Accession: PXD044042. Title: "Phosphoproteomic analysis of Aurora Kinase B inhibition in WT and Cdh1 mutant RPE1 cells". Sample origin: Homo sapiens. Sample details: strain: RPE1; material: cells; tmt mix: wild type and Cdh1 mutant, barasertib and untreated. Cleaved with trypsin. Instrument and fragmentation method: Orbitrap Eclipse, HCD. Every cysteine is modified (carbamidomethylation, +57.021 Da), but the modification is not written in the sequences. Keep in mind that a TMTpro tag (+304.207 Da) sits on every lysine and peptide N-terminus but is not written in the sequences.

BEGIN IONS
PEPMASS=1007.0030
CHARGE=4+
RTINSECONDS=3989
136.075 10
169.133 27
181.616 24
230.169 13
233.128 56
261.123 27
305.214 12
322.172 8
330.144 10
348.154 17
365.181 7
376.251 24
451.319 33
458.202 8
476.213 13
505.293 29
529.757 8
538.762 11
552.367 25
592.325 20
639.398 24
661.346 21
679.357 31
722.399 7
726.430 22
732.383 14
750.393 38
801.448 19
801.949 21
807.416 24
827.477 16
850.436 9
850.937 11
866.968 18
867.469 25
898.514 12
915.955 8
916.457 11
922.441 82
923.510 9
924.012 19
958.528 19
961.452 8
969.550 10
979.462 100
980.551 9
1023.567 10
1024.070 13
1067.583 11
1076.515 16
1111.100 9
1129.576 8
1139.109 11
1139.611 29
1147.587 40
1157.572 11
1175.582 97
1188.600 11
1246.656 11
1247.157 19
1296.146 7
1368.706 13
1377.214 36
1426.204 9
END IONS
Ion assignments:
ion	m/z
y1 +K	451.319
y2 +T	552.367
y3 +S	639.398
y4 +S	726.430
y5 +T	827.477
y6 +A	898.514
y7 +A	969.550
y13++	850.436
y14++ +M	915.955
b1 +A	376.251
b2 +E	505.293
b3 +S	592.325
b4 +S	679.357
b5 +A	750.393
b6 +G	807.416
b7 +D	922.441
b8 +G	979.462
b9 +P	1076.515
b10 +V	1175.582
y13-H3PO4++	801.448
y14-H3PO4++	866.968
y15-H3PO4++	923.510
y17-H3PO4++	1023.567
y20-H3PO4++	1139.109
y22-H3PO4++	1246.656
b4-H2O	661.346
b5-H2O	732.383
b8-H2O	961.452
b10-H2O	1157.572
a5	722.399
a10	1147.587
internal PY-CO	233.128
internal PY	261.123
internal PYS-H2O	330.144
internal PYS	348.154
internal PYSQ	476.213
imm Y	136.075
tag ion	305.214
y13-H3PO4++ isotope	801.949
y13++ isotope	850.937
y14-H3PO4++ isotope	867.469
y14++ isotope	916.457
y15-H3PO4++ isotope	924.012
y17-H3PO4++ isotope	1024.070
y20-H3PO4++ isotope	1139.611
y22-H3PO4++ isotope	1247.157
Proposed peptide: AESSAGDGPVPYSQGSSSLIMPRPNS(+79.97)VAATSSTK (99%)
PTMs: phosphorylation on S26; Elemental formula: C155[13C]14H277N42[15N]4O62PS; Precursor error: +2.1 ppm; Cleavages seen: 19 of 33; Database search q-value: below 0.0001; Protein match: Protein TANC1 (TANC1, Q9C0D5); Position in protein: 288-321; Neutral mass: 4023.983 Da